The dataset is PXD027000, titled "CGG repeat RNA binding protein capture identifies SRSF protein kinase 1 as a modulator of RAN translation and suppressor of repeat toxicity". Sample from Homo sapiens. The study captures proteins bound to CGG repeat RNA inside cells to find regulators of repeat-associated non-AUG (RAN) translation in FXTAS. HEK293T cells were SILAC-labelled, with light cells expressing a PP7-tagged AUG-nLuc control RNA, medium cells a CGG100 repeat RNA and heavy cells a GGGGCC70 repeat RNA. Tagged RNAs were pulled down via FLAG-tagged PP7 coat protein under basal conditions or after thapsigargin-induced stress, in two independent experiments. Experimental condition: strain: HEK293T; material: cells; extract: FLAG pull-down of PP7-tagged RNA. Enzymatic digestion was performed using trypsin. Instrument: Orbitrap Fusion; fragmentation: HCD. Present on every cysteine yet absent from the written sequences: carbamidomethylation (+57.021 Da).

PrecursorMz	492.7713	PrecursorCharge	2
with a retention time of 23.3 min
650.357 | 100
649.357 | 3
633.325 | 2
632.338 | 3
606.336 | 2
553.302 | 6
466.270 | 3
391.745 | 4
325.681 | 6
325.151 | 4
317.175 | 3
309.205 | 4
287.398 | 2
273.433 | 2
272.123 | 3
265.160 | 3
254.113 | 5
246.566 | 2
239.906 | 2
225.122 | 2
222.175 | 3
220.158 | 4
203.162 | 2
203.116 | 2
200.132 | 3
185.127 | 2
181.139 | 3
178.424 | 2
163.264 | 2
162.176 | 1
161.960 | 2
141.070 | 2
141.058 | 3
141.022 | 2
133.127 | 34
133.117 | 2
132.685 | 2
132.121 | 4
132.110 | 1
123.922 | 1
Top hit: DSK(+4.03)PSSTPR(+6.02)
Confidence: 99%
Modified residues: a SILAC label on K3 and a heavy SILAC label on R9
Precursor mass error: -0.1 ppm
Bonds covered: 5 of 8
Neutral mass: 983.528 Da
Residues whose order the peaks leave open: D1-S2, S6-P8
Peak assignments:
181.139  y1
220.158  internal-SK(+4.03)
225.122  y4-NH3^2
254.113  internal-PSS-H2O
272.123  internal-PSS
317.175  b3-H2O
325.681  y6^2
391.745  y7^2
466.270  y4
553.302  y5
632.338  y6-H2O
633.325  y6-NH3
650.357  y6